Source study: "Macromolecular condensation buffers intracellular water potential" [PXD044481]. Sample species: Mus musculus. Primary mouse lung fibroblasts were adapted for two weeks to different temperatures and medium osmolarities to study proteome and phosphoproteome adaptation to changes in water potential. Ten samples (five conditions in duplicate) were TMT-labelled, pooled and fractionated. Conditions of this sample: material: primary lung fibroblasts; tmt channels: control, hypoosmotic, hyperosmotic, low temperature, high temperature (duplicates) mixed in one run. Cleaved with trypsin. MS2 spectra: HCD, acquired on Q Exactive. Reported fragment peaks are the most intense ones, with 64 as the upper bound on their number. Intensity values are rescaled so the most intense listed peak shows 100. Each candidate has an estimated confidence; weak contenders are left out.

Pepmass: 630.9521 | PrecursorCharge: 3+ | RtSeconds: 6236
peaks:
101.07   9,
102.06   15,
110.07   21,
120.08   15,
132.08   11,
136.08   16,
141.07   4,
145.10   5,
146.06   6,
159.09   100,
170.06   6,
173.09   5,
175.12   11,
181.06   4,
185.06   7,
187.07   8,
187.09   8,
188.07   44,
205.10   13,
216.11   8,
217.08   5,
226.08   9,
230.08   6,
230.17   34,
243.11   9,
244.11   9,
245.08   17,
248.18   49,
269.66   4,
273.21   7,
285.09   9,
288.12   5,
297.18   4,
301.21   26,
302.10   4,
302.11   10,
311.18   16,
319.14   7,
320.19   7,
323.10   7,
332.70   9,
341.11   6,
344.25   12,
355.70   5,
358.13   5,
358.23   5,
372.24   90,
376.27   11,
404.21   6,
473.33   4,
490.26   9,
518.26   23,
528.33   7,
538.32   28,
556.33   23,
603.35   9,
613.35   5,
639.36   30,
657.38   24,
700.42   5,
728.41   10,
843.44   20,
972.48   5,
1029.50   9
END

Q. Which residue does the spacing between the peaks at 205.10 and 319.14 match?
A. The residue mass of asparagine (N) is 114.04, which matches the gap of 114.04.

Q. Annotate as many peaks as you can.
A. y1 at 205.10; y2 at 319.14; b1 at 301.21; b2 at 372.24; b4 at 556.33; b5 at 657.38; b6 at 728.41; b7 at 843.44; b8 at 972.48; b9 at 1029.50; y1-H2O at 187.09; y2-NH3 at 302.11; b4-H2O at 538.32; b5-H2O at 639.36; a1 at 273.21; a2 at 344.25; a4 at 528.33; a6 at 700.42; int(TA-CO) at 145.10; int(TA) at 173.09; int(AD) at 187.07; int(GW-CO) at 216.11; int(DE-CO) at 217.08; int(DN) at 230.08; int(NQ) at 243.11; int(GW) at 244.11; int(DE) at 245.08; int(TAD) at 288.12; int(DEG) at 302.10; int(DNQ) at 358.13; immonium Q at 101.07; immonium E at 102.06; immonium W at 159.09; cleaved tag at 230.17

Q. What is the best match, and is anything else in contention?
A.
1. [TMT6plex]-AAPSTADEGWDNQNW (0.99)